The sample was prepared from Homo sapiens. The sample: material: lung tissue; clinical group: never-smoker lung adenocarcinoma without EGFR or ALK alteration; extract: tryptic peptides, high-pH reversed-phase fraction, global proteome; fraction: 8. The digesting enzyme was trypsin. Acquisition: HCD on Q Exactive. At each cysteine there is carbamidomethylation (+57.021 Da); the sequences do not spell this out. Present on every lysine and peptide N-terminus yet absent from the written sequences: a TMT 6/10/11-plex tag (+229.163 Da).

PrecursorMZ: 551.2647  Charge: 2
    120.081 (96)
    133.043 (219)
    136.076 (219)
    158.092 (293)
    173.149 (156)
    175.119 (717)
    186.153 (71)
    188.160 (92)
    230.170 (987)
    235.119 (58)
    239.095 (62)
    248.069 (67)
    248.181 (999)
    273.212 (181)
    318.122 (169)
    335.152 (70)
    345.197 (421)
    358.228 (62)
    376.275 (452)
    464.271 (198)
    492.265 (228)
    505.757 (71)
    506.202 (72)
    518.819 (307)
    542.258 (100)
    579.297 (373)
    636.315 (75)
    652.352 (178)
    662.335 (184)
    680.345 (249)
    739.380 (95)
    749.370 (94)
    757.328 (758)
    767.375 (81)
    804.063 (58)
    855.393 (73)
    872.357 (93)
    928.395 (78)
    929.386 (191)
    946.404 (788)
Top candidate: DFSTSCR (99%)
Mods: only the fixed ones; Calculated monoisotopic mass: 1100.5123 Da; Precursor mass error: +2.3 ppm; Cleavages seen: 6 of 6; Measured neutral mass: 1100.515 Da
Peak assignments:
* 120.081 = imm. F
* 133.043 = imm. C(cam)
* 158.092 = y1-17
* 175.119 = y1
* 230.170 = cleaved tag
* 248.069 = int SC
* 318.122 = y2-17
* 335.152 = y2
* 345.197 = b1
* 464.271 = a2
* 492.265 = b2
* 506.202 = y4-17
* 542.258 = prec-18^2+
* 579.297 = b3
* 652.352 = a4
* 662.335 = b4-18
* 680.345 = b4
* 739.380 = a5
* 749.370 = b5-18
* 757.328 = y6
* 767.375 = b5